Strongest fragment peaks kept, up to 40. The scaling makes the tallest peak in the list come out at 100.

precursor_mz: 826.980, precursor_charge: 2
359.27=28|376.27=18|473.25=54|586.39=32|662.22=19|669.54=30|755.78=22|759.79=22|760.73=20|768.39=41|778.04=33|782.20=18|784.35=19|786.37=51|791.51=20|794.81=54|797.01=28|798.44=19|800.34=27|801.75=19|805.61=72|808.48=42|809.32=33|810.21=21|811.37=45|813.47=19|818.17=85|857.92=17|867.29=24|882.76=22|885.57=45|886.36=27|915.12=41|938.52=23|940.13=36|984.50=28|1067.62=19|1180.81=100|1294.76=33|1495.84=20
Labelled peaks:
m/z 586.39: y4+
m/z 786.37: y6+ +AE
m/z 885.57: y7+ +V
m/z 984.50: y8+ +V
m/z 1180.81: y10+ +PV
m/z 1294.76: y11+ +N
m/z 359.27: b1+ +(+229.16)-E
m/z 473.25: b2+ +N
m/z 669.54: b4+ +PV
m/z 768.39: b5+ +V
m/z 938.52: b7+ +VA
m/z 1067.62: b8+ +E
m/z 818.17: parent-H2O++
Ranked matches:
* (+229.16)-ENPVVVAEK(+42.01)IQR (confident, 99%)
Mods: a TMT 6/10/11-plex tag on the N-terminus and acetylation on K9
Formula: C70[13C]4H126N19[15N]O22
Calculated monoisotopic mass: 1651.9460 Da
Bonds covered: 7 of 11
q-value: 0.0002
Order not shown by the fragments: P3-V4, K9-R12

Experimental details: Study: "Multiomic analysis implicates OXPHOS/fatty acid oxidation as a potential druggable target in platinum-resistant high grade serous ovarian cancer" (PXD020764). The biological material was derived from Homo sapiens. Proteolysis: trypsin. The spectra come from Orbitrap Fusion, and fragmentation was by CID. Low-resolution MS/MS; allow 0.5 m/z on fragment masses.